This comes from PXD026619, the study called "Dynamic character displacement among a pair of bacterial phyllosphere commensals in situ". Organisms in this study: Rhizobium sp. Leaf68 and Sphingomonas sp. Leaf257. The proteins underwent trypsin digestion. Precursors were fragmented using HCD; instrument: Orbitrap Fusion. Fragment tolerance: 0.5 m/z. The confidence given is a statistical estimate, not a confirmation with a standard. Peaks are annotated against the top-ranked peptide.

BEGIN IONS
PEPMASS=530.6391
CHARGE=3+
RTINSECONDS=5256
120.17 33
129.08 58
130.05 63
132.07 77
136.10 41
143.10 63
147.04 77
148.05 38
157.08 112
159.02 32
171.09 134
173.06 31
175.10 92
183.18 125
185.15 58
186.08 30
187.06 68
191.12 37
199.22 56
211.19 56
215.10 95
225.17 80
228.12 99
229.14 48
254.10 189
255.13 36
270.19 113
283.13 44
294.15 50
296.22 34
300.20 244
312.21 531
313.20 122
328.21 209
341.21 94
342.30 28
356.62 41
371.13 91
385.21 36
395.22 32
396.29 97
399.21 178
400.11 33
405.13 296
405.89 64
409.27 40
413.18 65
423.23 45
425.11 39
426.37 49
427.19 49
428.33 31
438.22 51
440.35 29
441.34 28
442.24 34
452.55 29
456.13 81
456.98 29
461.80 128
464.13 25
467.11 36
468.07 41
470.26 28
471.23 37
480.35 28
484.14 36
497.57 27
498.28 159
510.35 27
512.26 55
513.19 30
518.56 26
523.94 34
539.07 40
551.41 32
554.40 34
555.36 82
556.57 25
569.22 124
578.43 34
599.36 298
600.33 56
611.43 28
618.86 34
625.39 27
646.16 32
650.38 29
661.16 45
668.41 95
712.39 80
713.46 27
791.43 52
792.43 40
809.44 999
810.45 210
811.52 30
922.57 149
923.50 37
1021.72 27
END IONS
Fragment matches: 175.10 y1, 312.21 y2, 427.19 y3, 498.28 y4, 599.36 y5, 300.20 y5 2+, 712.39 y6, 809.44 y7, 405.13 y7 2+, 922.57 y8, 461.80 y8 2+, 625.39 y11 2+, 171.09 b2, 270.19 b3, 341.21 b4, 668.41 b7, 294.15 y2-H2O, 396.29 y7-H2O 2+, 143.10 a2, 157.08 y1-H2O or y2 2+, 569.22 b6 or y10 2+, 600.33 y5 iso1, 713.46 y6 iso1, 810.45 y7 iso1, 923.50 y8 iso1
Possible identities:
1) LGVAIDVLPLTADHR (confidence 99%)
Chemical formula: C71H120N20O21
Error: +1.1 ppm
Intensity explained: 52%
Bond coverage: 11 of 14
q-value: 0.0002
Precursor neutral mass: 1588.895 Da